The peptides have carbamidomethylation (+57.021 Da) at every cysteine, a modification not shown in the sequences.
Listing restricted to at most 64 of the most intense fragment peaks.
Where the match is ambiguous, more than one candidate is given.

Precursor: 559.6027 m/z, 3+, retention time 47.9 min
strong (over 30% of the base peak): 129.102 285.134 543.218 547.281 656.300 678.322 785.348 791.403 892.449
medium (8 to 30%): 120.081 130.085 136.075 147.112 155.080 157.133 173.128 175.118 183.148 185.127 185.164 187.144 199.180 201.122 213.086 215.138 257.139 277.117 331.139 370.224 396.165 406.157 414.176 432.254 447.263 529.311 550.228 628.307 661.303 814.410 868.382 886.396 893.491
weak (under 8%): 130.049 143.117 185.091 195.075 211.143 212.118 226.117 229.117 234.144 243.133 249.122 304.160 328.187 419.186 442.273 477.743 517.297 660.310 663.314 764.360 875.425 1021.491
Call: HFEELETIMDREK
How sure: 0.99
Competing matches: n/a
Intensity explained: 70% | Backbone bonds with an ion: 10 of 12 | Protein: SWI/SNF complex subunit SMARCC1 (SMARCC1, Q92922) | Residues: 913-925 | Measured neutral mass: 1675.786 Da
Ions assigned: 147.112 y1; 432.254 y3; 547.281 y4; 678.322 y5; 791.403 y6; 892.449 y7; 1021.491 y8; 285.134 b2; 414.176 b3; 543.218 b4; 656.300 b5; 785.348 b6; 886.396 b7; 129.102 y1-H2O; 130.085 y1-NH3; 660.310 y5-H2O; 661.303 y5-NH3; 875.425 y7-NH3; 396.165 b3-H2O; 868.382 b7-H2O; 257.139 a2; 628.307 a5; 187.144 internal TI-CO; 215.138 internal TI; 243.133 internal EL; 249.122 internal FE-CO; 277.117 internal FE; 406.157 internal FEE; 120.081 immonium F

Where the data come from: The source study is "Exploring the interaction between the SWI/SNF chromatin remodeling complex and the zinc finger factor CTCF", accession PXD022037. The material is from Homo sapiens. Sample details: strain: WiT49; material: cell lysate immunoprecipitate; genotype: CTCF overexpression; treatment: anti-CTCF immunoprecipitation; lysate pretreatment: none. Digestion was done with trypsin. MS2 spectra: HCD, acquired on Q Exactive HF.